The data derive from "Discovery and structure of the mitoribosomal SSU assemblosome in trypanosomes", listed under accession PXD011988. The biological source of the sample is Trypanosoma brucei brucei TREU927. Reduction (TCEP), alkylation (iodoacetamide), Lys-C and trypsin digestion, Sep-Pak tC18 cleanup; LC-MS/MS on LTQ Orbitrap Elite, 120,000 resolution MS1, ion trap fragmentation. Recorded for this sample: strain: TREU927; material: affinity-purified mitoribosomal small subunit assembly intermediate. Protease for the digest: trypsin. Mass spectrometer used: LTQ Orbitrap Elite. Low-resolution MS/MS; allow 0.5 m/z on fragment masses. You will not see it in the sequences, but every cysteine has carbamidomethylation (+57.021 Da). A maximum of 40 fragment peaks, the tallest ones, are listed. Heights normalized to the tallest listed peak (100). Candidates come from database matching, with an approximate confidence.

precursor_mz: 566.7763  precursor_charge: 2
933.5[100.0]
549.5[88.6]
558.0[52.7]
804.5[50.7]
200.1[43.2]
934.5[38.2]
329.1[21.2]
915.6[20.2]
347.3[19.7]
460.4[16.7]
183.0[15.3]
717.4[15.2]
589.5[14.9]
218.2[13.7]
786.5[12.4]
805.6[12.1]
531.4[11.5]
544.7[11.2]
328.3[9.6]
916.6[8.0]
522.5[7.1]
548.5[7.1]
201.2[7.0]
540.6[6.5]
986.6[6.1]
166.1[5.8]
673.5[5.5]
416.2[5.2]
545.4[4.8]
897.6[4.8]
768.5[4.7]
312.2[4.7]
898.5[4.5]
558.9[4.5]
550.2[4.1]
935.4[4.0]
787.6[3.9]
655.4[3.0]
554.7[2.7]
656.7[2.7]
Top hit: AQESQELEAK [very strong, 99%]
Modifications: none | Chemical formula: C46H77N13O20 | Calculated monoisotopic mass: 1131.5408 Da | Precursor mass error: -2.4 ppm | Intensity explained: 73% | Cleavages seen: 9 of 9 | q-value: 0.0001 | From protein: RNA editing associated helicase 2 (REH2, Q581T1) | Species: Trypanosoma brucei | Observed mass: 1131.538 Da
Assignments: 183.0 (b2-NH3+) | 200.1 (b2+) | 218.2 (y2+) | 312.2 (b3-NH3+) | 329.1 (b3+) | 347.3 (y3+) | 416.2 (b4+) | 460.4 (y4+) | 531.4 (y9++) | 558.0 (parent-H2O++) | 589.5 (y5+) | 655.4 (b6-H2O+) | 673.5 (b6+) | 717.4 (y6+) | 768.5 (b7-H2O+) | 786.5 (b7+) | 804.5 (y7+) | 805.6 (y7+ M+1) | 897.6 (b8-H2O+) | 915.6 (b8+) | 933.5 (y8+) | 934.5 (y8+ M+1) | 986.6 (b9+)